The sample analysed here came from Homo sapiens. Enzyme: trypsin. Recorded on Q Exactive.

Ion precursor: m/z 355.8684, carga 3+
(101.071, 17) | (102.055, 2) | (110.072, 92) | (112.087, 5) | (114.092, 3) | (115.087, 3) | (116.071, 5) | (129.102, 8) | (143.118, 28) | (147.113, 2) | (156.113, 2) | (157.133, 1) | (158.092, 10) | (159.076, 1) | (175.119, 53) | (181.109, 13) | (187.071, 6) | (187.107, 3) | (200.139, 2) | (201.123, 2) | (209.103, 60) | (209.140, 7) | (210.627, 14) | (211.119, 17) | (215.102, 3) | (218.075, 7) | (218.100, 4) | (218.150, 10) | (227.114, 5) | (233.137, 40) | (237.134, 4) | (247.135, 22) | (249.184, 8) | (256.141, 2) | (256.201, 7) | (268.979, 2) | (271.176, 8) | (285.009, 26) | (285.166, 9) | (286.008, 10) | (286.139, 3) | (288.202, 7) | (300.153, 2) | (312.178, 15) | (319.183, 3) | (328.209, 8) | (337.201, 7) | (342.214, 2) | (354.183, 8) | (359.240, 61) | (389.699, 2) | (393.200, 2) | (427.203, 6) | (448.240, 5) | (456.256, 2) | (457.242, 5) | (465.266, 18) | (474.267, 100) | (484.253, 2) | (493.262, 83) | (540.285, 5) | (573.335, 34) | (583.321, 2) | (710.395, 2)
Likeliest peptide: (cam)-ARAHVDALR
Estimated confidence: 45%
Not ruled out: ARAH(cam)VDALR (15%); something unlisted (40%)
The site of the modification is ambiguous.
Observed mass: 1064.583 Da
Fragment ions (best match):
(101.071, 17) a1 | (102.055, 2) ? | (110.072, 92) immonium H | (112.087, 5) immonium R-NH3 | (114.092, 3) ? | (115.087, 3) ? | (116.071, 5) ? | (129.102, 8) ? | (143.118, 28) ? | (147.113, 2) ? | (156.113, 2) ? | (157.133, 1) ? | (158.092, 10) y1-NH3 | (159.076, 1) int. DA-CO | (175.119, 53) y1 | (181.109, 13) int. AH-CO | (187.071, 6) int. DA | (187.107, 3) int. VD-CO | (200.139, 2) ? | (201.123, 2) ? | (209.103, 60) int. AH | (209.140, 7) int. HV-CO | (210.627, 14) ? | (211.119, 17) ? | (215.102, 3) int. VD | (218.075, 7) ? | (218.100, 4) ? | (218.150, 10) ? | (227.114, 5) ? | (233.137, 40) ? | (237.134, 4) int. HV | (247.135, 22) b4²⁺ | (249.184, 8) ? | (256.141, 2) ? | (256.201, 7) ? | (268.979, 2) ? | (271.176, 8) y2-NH3 | (285.009, 26) ? | (285.166, 9) b2 | (286.008, 10) ? | (286.139, 3) int. VDA | (288.202, 7) y2 | (300.153, 2) int. DAL | (312.178, 15) ? | (319.183, 3) ? | (328.209, 8) a3 | (337.201, 7) ? | (342.214, 2) y3-NH3 | (354.183, 8) b6²⁺ | (359.240, 61) y3 | (389.699, 2) b7²⁺ | (393.200, 2) ? | (427.203, 6) ? | (448.240, 5) ? | (456.256, 2) y4-H2O | (457.242, 5) y4-NH3 | (465.266, 18) a4 | (474.267, 100) y4 | (484.253, 2) ? | (493.262, 83) b4 | (540.285, 5) ? | (573.335, 34) y5 | (583.321, 2) ? | (710.395, 2) y6